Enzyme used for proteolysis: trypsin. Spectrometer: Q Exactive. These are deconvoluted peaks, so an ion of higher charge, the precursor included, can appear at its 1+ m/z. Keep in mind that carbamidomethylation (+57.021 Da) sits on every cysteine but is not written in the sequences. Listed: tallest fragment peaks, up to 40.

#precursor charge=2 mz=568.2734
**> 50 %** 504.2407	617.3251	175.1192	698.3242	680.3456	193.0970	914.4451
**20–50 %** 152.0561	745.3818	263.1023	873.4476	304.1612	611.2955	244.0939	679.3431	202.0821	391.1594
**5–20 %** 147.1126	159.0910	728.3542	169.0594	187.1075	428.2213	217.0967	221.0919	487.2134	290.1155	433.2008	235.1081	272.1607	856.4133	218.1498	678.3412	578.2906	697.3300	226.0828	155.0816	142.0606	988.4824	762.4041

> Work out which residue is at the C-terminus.
R, arginine.

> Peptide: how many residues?
9 residues in total.

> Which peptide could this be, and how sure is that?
{"FDQQLAEER": "confident, 99%"}

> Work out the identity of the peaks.
y1 at 175.1192 | y2 at 304.1612 | y3 at 433.2008 | y4 at 504.2407 | y5 at 617.3251 | y6 at 745.3818 | y7 at 873.4476 | b2 at 263.1023 | b3 at 391.1594 | y4-NH3 at 487.2134 | y6-NH3 at 728.3542 | y7-NH3 at 856.4133 | y7-H2O++ at 428.2213 | a2 at 235.1081 | int DQ at 244.0939

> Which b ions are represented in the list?
b2 and b3.